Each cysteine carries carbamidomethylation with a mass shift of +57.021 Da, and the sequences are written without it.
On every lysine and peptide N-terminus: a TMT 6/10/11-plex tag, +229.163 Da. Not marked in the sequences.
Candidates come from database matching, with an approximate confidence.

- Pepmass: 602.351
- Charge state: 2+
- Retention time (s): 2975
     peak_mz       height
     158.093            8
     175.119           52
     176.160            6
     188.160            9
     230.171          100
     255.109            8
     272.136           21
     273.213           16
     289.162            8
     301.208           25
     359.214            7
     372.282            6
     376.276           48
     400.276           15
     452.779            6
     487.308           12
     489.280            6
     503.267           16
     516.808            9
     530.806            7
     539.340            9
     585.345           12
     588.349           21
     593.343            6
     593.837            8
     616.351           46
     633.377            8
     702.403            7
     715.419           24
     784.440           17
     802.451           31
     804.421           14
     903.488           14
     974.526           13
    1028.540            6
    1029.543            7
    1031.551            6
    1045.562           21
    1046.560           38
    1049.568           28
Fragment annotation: 175.119 -> y_1, 289.162 -> y_2, 489.280 -> y_4, 588.349 -> y_5, 804.421 -> y_7, 903.488 -> y_8, 301.208 -> b_1, 400.276 -> b_2, 487.308 -> b_3, 616.351 -> b_4, 715.419 -> b_5, 802.451 -> b_6, 158.093 -> y_1-NH3, 272.136 -> y_2-NH3, 784.440 -> b_6-H2O, 273.213 -> a_1, 372.282 -> a_2, 593.343 -> prec-H2O²⁺, 593.837 -> prec-NH3²⁺, 230.171 -> tag ion
Leading candidate: AVSEVSINR
How sure: confident
Lower-ranked matches: -
Modifications: only the fixed ones; Theoretical neutral mass: 1202.6822 Da; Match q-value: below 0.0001; Protein: Disks large-associated protein 1 (Dlgap1, Q9D415); Protein positions: 416-424; Organism: Mus musculus; Observed mass: 1202.687 Da; Order not fixed by the main ion series: none

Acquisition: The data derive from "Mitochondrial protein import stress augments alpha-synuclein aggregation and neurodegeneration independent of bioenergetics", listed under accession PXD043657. In terms of species, the sample is from Mus musculus. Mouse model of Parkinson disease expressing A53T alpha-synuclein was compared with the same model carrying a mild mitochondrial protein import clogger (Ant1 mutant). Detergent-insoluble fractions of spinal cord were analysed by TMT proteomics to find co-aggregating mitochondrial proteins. Triton X-100 insoluble spinal cord fraction, EasyPep trypsin/Lys-C digestion, TMT labelling, pooled, high-pH reversed-phase fractionation into 8 fractions, 135 min nanoLC gradient, Orbitrap Fusion Lumos, MS2 at 50k resolution. Experimental condition: material: spinal cord, Triton X-100 insoluble fraction; extract: 0.5% Triton X-100 insoluble fraction. Protein cleavage by trypsin. Source instrument: Orbitrap Fusion Lumos.